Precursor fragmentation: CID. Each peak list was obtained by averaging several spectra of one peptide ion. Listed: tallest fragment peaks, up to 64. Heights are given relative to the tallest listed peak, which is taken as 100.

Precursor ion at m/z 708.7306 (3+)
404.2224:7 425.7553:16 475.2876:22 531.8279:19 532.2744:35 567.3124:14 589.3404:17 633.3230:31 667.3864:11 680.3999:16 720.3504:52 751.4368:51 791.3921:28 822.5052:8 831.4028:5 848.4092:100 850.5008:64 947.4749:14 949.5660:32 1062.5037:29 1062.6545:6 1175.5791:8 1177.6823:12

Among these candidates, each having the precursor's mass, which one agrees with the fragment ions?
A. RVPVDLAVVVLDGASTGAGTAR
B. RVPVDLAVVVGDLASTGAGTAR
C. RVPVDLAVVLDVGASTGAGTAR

C; RVPVDLAVVLDVGASTGAGTAR. Matched b and y ion counts: 15 for A, 14 for B and 21 for C.

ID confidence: firm
Identified fragments:
ion	m/z
y4	404.2224
y6	532.2744
y7	633.3230
y8	720.3504
y9	791.3921
y10	848.4092
y11	947.4749
y12	1062.5037
y13	1175.5791
b5	567.3124
b6	680.3999
b7	751.4368
b8	850.5008
b8++	425.7553
b9	949.5660
b9++	475.2876
b10	1062.6545
b10++	531.8279
b11	1177.6823
b11++	589.3404
b13++	667.3864
a8	822.5052